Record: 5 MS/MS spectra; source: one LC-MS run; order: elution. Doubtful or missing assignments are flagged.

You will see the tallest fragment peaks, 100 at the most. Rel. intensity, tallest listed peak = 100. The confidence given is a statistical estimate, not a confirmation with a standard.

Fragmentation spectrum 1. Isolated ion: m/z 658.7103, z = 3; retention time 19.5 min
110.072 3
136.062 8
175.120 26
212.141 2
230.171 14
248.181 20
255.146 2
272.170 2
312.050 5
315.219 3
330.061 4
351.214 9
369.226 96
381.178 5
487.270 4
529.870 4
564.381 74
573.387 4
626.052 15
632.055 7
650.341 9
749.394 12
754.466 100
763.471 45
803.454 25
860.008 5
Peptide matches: {"(tmt)-K(tmt)NK(tmt)S(ph)PPADPPR": 0.90}
Mass error: +1.2 ppm | Bonds covered: 5 of 10 | Precursor neutral mass: 1973.109 Da
Peak identities: 175.120: y1, 230.171: intact tag, 255.146: y2-NH3, 272.170: y2, 351.214: y3-H2O, 369.226: y3, 381.178: int PPAD, 529.870: b3++, 564.381: b4-H3PO4++, 626.052: precursor-H3PO4+++, 749.394: y7, 754.466: b8-H3PO4++, 803.454: b8++

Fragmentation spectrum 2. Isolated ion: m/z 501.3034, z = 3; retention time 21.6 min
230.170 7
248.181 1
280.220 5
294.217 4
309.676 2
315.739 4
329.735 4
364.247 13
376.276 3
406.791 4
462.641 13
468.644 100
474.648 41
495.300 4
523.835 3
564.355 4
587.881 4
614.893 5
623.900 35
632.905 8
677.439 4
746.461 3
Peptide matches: {"(tmt)-K(tmt)AS(ph)ITSK(tmt)": 0.80, "(tmt)-K(tmt)AS(ph)LTSK(tmt)": 0.05}
Precursor neutral mass: 1500.888 Da
Peak identities for the leading candidate: 230.170: intact tag, 294.217: b1++, 329.735: b2++, 364.247: b3-H3PO4++, 376.276: y1, 468.644: precursor-H3PO4+++, 495.300: precursor-H2O+++, 564.355: y3, 677.439: y4, 746.461: y5-H3PO4

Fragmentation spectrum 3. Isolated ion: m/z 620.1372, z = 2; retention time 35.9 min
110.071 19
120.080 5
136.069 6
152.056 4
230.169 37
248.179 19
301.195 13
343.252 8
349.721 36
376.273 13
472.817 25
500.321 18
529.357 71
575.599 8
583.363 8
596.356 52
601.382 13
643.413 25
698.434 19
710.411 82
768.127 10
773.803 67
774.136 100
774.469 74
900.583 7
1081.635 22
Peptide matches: unassigned
Precursor neutral mass: 1238.260 Da

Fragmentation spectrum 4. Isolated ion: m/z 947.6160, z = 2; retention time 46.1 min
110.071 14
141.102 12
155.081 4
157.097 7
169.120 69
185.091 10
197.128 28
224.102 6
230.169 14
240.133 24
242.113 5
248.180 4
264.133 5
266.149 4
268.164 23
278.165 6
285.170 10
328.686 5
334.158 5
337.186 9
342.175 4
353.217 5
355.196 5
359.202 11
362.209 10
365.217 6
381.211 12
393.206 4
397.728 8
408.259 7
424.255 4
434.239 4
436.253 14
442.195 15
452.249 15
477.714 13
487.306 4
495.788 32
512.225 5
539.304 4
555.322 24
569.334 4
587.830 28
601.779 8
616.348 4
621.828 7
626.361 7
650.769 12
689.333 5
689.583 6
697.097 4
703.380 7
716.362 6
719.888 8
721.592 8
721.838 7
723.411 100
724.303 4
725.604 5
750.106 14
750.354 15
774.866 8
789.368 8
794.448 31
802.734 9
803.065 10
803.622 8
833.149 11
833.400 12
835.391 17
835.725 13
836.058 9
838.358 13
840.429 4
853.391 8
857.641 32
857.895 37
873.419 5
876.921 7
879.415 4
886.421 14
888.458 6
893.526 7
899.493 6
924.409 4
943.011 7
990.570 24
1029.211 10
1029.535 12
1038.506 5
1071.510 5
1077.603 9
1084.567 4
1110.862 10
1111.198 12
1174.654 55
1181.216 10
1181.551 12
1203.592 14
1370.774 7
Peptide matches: no reliable match
Precursor neutral mass: 1893.217 Da

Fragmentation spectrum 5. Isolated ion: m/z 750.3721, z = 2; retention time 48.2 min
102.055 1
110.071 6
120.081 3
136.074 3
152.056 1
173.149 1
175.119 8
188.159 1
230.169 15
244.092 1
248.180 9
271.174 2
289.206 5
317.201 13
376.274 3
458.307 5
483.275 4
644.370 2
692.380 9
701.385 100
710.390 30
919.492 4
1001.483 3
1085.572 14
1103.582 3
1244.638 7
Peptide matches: {"(tmt)-SPS(ph)FGAGEGLLR": 0.75, "(tmt)-S(ph)PSFGAGEGLLR": 0.10}
Precursor neutral mass: 1498.730 Da
Peak identities for the leading candidate: 102.055: Imm-E, 120.081: Imm-F, 175.119: y1, 230.169: intact tag, 244.092: int GEG, 271.174: y2-NH3, 289.206: a1, 317.201: b1, 458.307: y4, 483.275: b3-H3PO4, 644.370: y6, 701.385: precursor-H3PO4++, 919.492: y9, 1001.483: b9-H3PO4, 1085.572: y11-H3PO4

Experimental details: Sample origin: Homo sapiens. Cleaved with trypsin. The mass spectrometer used for acquisition was Q Exactive.